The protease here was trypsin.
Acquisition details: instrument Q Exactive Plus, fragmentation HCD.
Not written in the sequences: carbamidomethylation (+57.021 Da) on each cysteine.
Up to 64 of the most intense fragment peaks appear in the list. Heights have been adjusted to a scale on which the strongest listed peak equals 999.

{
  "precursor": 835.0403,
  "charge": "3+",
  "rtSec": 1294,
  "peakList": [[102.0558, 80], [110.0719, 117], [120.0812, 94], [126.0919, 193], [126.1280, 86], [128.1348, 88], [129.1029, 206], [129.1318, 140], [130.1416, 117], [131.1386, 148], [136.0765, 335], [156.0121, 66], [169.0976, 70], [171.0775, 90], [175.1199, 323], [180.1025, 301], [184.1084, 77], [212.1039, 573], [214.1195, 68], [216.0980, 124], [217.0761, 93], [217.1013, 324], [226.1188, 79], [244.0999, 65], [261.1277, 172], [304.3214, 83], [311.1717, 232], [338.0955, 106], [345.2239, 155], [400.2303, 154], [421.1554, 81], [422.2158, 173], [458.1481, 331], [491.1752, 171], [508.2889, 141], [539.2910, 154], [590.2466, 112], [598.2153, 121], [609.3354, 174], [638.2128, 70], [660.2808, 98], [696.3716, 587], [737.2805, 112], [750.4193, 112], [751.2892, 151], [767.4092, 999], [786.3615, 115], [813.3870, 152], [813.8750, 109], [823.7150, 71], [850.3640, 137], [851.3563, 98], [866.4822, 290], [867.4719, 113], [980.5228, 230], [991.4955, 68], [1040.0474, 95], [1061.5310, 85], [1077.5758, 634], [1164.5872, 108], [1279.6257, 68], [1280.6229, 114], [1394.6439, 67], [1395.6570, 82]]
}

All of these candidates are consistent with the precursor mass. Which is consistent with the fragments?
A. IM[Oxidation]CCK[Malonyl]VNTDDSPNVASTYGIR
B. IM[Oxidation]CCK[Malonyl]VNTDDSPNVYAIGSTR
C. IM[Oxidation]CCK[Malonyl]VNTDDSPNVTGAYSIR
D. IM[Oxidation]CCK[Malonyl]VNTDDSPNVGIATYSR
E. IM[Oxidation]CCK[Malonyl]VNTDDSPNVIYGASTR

Option A, IM[Oxidation]CCK[Malonyl]VNTDDSPNVASTYGIR.

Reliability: near certain
Marked peaks: 767.4092 y7; 1077.5758 y10; 696.3716 y6; 212.1039 internal PN; 136.0765 Imm-Y; 175.1199 y1; 866.4822 y8; 311.1717 internal PNV; 980.5228 y9; 609.3354 y5; 261.1277 b2; 345.2239 y3; 539.2910 y10++; 508.2889 y4; 216.0980 internal NT; 867.4719 y8 M+1; 1164.5872 y11; 1395.6570 y13 M+1; 421.1554 b3; 184.1084 internal PN-CO; 214.1195 internal VN; 1279.6257 y12; 1394.6439 y13